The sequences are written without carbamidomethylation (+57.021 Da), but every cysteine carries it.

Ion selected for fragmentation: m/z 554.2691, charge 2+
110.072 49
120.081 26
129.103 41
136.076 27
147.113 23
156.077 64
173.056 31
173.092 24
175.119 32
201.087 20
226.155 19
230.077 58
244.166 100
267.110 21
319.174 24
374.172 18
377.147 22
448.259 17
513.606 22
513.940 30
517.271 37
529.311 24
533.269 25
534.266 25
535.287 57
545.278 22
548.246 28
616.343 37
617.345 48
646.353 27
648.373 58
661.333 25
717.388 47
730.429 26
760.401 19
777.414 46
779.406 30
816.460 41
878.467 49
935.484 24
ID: GN(deam)GTELSGFPK (confident, 98%)
Precursor mass error: -0.7 ppm; Source protein: Cytochrome c4 (VC_0112, Q9KVM9); Protein positions: 161-171; Measured neutral mass: 1106.524 Da; Residues whose order the peaks leave open: G1-N2, G8-F9
Fragment ions: 120.081 immonium F, 129.103 y1-H2O, 147.113 y1, 173.056 b2, 226.155 y2-H2O, 230.077 b3, 244.166 y2, 448.259 y4, 535.287 y5, 648.373 y6, 777.414 y7, 878.467 y8, 935.484 y9

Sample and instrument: The sample was sourced from Vibrio cholerae O1 biovar El Tor str. N16961. The sample: strain: N16961; material: membrane fraction; fraction: gel band 10. Proteins were cut into peptides with trypsin. Recorded on Orbitrap Fusion Lumos.